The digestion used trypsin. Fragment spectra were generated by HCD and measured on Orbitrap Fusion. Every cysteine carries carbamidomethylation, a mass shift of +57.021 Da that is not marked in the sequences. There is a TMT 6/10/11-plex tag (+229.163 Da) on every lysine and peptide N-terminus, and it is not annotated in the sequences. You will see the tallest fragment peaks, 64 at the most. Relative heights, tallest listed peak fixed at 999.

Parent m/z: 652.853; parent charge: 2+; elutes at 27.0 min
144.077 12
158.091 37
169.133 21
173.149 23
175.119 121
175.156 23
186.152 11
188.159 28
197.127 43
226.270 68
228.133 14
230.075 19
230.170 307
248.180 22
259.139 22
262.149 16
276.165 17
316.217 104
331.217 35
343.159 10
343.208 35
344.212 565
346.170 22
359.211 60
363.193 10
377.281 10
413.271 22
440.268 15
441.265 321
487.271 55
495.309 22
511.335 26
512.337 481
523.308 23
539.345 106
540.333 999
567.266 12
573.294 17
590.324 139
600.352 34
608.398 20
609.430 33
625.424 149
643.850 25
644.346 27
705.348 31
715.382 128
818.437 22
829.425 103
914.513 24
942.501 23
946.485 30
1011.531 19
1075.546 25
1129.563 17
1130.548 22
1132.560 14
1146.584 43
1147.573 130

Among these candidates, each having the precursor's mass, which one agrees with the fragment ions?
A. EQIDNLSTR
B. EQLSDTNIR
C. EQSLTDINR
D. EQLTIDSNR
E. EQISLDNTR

Option A. b and y ions with a match: 13 for A, 7 for B, 6 for C, 7 for D and 8 for E.

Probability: 99%
Fragment ions:
* 175.119 = y1
* 276.165 = y2
* 363.193 = y3
* 590.324 = y5
* 705.348 = y6
* 818.437 = y7
* 946.485 = y8
* 359.211 = b1
* 487.271 = b2
* 600.352 = b3
* 715.382 = b4
* 829.425 = b5
* 942.501 = b6
* 158.091 = y1-NH3
* 259.139 = y2-NH3
* 346.170 = y3-NH3
* 573.294 = y5-NH3
* 1011.531 = b7-H2O
* 331.217 = a1
* 914.513 = a6
* 643.850 = prec-H2O++
* 644.346 = prec-NH3++
* 343.159 = internal-IDN
* 230.170 = intact tag